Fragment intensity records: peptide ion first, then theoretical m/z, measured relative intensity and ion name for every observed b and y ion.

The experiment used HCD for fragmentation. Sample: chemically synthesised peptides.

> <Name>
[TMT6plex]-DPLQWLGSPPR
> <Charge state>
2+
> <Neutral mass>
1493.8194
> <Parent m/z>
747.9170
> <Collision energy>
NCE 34
#          mz         height     Annotation
1          345.197    100        b1
2          1150.637   45         y10
3          683.393    18         b4
4          369.224    17         y3
5          513.278    9          y5
6          812.441    9          y7
7          869.472    8          b5
8          555.334    7          b3
9          626.362    7          y6
10         1126.609   7          b8
11         175.119    5          y1
12         940.500    5          y8
13         982.556    4          b6
14         272.172    3          y2
15         442.250    3          b2
16         456.257    3          y4
17         1039.577   3          b7
18         575.822    2          y10^2
19         1053.584   2          y9

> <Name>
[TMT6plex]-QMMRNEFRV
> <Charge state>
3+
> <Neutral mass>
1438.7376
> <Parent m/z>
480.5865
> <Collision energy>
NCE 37
#          mz         height     Annotation
1          510.252    100        b6^2
2          358.229    85         b1
3          489.269    79         b2
4          421.256    42         y3
5          120.081    33         imm(F)
6          583.786    29         b7^2
7          664.341    29         y5
8          388.709    27         b4^2
9          620.310    21         b3
10         445.731    16         b5^2
11         550.298    14         y4
12         118.086    11         y1
13         541.765    7          y8^2
14         274.187    5          y2
15         410.725    3          y6^2

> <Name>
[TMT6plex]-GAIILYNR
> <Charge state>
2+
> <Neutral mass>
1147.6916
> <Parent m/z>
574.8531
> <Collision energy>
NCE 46
#          mz         height     Annotation
1          471.313    100        b3
2          584.397    66         b4
3          358.229    56         b2
4          175.119    49         y1
5          287.192    21         b1
6          697.481    16         b5
7          289.162    7          y2
8          452.225    7          y3
9          565.309    7          y4
10         678.393    6          y5
11         791.477    3          y6
12         862.515    2          y7

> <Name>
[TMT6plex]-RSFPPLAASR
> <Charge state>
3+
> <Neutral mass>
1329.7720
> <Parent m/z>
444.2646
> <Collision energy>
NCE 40
#          mz         height     Annotation
1          614.362    100        y6
2          359.216    87         b4^2
3          175.119    78         y1
4          404.225    64         y4
5          407.742    59         b5^2
6          193.639    47         b1^2
7          517.309    46         y5
8          237.155    45         b2^2
9          464.284    33         b6^2
10         310.690    31         b3^2
11         711.415    31         y7
12         499.803    20         b7^2
13         333.188    17         y3
14         620.372    15         b3
15         386.271    11         b1
16         262.151    10         y2
17         473.303    10         b2
18         307.685    9          y6^2
19         356.211    7          y7^2
20         858.483    6          y8
21         945.515    6          y9
22         535.321    4          b8^2
23         927.561    3          b6
24         998.598    2          b7
25         717.424    1          b4
26         814.477    1          b5

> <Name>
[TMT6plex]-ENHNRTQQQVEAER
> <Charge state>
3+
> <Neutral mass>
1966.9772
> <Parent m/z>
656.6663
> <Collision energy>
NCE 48
#          mz         height     Annotation
1          175.119    100        y1
2          473.256    45         b2
3          375.199    38         y3
4          359.213    26         b1
5          610.315    16         b3
6          683.345    16         b9^2
7          724.358    15         b4
8          504.241    14         y4
9          619.315    14         b8^2
10         603.310    12         y5
11         305.661    11         b3^2
12         555.286    11         b7^2
13         362.682    8          b4^2
14         731.368    7          y6
15         859.427    7          y7
16         304.162    5          y2
17         491.257    5          b6^2
18         987.485    5          y8
19         732.879    4          b10^2
20         1088.533   4          y9
21         440.733    3          b5^2
22         797.400    3          b11^2

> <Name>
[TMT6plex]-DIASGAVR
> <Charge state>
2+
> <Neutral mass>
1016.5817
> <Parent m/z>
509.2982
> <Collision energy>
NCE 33
#          mz         height     Annotation
1          175.119    100        y1
2          744.409    75         b6
3          673.399    60         y7
4          345.197    41         b1
5          843.477    30         b7
6          560.315    21         y6
7          458.281    14         b2
8          529.318    14         b3
9          489.278    8          y5
10         616.350    8          b4
11         402.246    3          y4
12         274.187    2          y2

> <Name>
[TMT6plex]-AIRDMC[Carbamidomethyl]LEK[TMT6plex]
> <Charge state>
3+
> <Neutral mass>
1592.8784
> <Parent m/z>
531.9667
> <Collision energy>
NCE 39
#          mz         height     Annotation
1          505.318    100        y2
2          376.276    78         y1
3          343.213    68         b4^2
4          618.402    57         y3
5          609.812    31         b8^2
6          778.433    29         y4
7          414.291    19         b2
8          488.749    19         b6^2
9          301.207    18         b1
10         909.474    18         y5
11         285.700    12         b3^2
12         545.291    12         b7^2
13         647.346    12         y8^2
14         685.419    9          b4
15         408.734    8          b5^2
16         1024.500   7          y6
17         1218.617   5          b8
18         253.163    4          y2^2
19         570.393    4          b3
20         590.804    4          y7^2
21         1089.575   3          b7

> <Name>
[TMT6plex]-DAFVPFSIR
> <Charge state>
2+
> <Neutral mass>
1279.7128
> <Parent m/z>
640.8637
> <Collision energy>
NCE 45
#          mz         height     Annotation
1          563.303    100        b3
2          662.371    55         b4
3          175.119    54         y1
4          416.234    53         b2
5          345.197    40         b1
6          936.530    23         y8
7          619.356    19         y5
8          288.203    7          y2
9          375.235    5          y3
10         718.425    4          y6
11         865.493    4          y7
12         906.492    3          b6
13         522.303    2          y4
14         759.424    2          b5

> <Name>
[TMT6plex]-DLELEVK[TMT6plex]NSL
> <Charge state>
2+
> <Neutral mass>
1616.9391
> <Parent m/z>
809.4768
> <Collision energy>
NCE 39
#          mz         height     Annotation
1          345.197    100        b1
2          829.450    94         b5
3          587.324    91         b3
4          700.408    69         b4
5          458.281    36         b2
6          690.435    36         y4
7          928.519    33         b6
8          789.503    26         y5
9          643.392    24         b7^2
10         1031.630   19         y7
11         918.546    18         y6
12         743.930    15         b9^2
13         1160.672   9          y8
14         1273.756   9          y9